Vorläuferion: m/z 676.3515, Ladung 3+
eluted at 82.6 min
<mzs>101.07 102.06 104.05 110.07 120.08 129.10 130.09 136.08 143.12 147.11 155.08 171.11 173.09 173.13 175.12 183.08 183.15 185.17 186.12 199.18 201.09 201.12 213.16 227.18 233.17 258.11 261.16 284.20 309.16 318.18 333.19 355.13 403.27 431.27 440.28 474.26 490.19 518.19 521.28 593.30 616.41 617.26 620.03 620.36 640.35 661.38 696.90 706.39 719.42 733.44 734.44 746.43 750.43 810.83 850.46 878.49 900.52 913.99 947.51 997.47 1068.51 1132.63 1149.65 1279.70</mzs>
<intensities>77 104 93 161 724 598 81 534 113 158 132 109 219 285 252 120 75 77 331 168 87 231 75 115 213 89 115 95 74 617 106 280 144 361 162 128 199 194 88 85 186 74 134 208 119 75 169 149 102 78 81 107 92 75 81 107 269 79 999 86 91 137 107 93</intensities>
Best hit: EAN[Deamidated]GYVLFGKPMVVQFAR (prob. 99%)
Elemental formula: C94H143N23O25S; Calculated monoisotopic mass: 2026.0346 Da; Precursor mass error: -1.0 ppm; Explained intensity: 57%; Cleavages seen: 11 of 17; Protein: RNA-binding region-containing protein 3 (RNPC3, Q96LT9); Residues whose order the peaks leave open: E1-A2, N3-Y5, G9-K10, Q15-A17
Assignments:
m/z 947.51: y8
m/z 120.08: F immonium
m/z 318.18: internal LFG
m/z 136.08: Y immonium
m/z 186.12: internal GK
m/z 355.13: b4-H2O
m/z 175.12: y1
m/z 173.09: a2
m/z 233.17: internal LF-CO
m/z 620.36: y5
m/z 518.19: b5-H2O
m/z 696.90: y12^2
m/z 1132.63: y10
m/z 474.26: y8^2
m/z 183.08: b2-H2O
m/z 640.35: y11^2
m/z 261.16: internal LF
m/z 746.43: y13^2
m/z 333.19: internal FGK
m/z 102.06: a1
m/z 719.42: y6
m/z 1279.70: y11
m/z 104.05: M immonium
m/z 521.28: y4
m/z 201.09: b2
m/z 850.46: y7
m/z 913.99: y16^2
m/z 185.17: internal VL-CO
m/z 101.07: Q immonium
m/z 213.16: internal VL
m/z 617.26: b6-H2O

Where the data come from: Source species: Homo sapiens. The sample: material: kidney tissue; method: LC-MS/MS, Q Exactive HF. Digestion of the proteins employed trypsin. The data were collected using HCD fragmentation.